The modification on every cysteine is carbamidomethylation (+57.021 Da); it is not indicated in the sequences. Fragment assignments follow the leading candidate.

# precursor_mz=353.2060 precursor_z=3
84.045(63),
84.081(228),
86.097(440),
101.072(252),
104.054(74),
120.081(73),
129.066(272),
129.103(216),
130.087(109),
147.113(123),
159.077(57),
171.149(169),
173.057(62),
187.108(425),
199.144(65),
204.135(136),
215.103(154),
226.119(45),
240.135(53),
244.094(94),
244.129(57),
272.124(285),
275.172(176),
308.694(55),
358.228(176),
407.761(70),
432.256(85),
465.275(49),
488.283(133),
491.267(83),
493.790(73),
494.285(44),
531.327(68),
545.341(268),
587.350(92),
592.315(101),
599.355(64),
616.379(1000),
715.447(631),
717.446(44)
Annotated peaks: y1 +K = 147.113; y3 +RE = 432.256; y4 +I = 545.341; y5 +A = 616.379; y5 2+ = 308.694; y6 +V = 715.447; y6 2+ = 358.228; y7 2+ +V = 407.761; y8 2+ +D = 465.275; y9 2+ +G = 493.790; b2 +AG = 129.066; b3 +D = 244.094; y1-H2O = 129.103; y1-NH3 = 130.087; y5-NH3 = 599.355; a2 = 101.072; internal VV-CO = 171.149; internal GD = 173.057; internal DV-CO = 187.108; internal VV = 199.144; internal DV = 215.103; internal GDV = 272.124; imm(E-H2O) = 84.045; imm(K-NH3) = 84.081; imm(L/I) = 86.097
Possible peptides:
1) AGDVVAIREK, 99%
Calculated mass: 1056.5928 Da
Error: +3.2 ppm
Explained intensity: 81%
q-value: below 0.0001
Precursor neutral mass: 1056.596 Da
Stretches of unproven order: R8-E9

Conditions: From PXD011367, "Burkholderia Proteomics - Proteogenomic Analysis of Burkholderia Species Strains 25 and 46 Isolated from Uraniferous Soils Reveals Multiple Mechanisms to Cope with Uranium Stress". Sample organism: Burkholderia sp. H5.7(2011). Experimental condition: strain: SRS-46; genome: SAMN08567954; material: cells; treatment: uranyl nitrate; dose: 1000 µM uranium; time: 1 day; medium: 4 M medium with 0.04% yeast extract. Proteins were subjected to digestion with trypsin. Instrument = Q Exactive.